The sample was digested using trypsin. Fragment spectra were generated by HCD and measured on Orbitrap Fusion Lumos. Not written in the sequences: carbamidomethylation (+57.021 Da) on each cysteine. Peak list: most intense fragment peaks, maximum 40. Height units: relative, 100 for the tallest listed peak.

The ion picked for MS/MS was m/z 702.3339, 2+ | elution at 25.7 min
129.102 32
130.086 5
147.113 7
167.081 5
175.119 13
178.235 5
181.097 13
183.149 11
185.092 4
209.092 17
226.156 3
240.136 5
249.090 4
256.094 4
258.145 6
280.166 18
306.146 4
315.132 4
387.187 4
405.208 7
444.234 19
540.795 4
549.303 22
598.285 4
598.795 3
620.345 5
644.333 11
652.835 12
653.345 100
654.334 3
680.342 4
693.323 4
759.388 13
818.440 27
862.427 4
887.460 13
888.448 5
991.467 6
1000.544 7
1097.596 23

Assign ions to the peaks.
175.119 is y1; 181.097 is a2; 209.092 is b2; 306.146 is b3; 405.208 is y3; 444.234 is y8-H3PO4(2+); 549.303 is y10-H3PO4(2+); 598.285 is y10(2+); 620.345 is y5; 653.345 is prec-H3PO4(2+); 693.323 is prec-H2O(2+); 818.440 is y7; 887.460 is y8-H3PO4; 1000.544 is y9-H3PO4; 1097.596 is y10-H3PO4

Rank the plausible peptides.
[-17.0265]-QPPIS[+79.9663]PTSKTER
Match probability: 99%

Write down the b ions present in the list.
b2 and b3.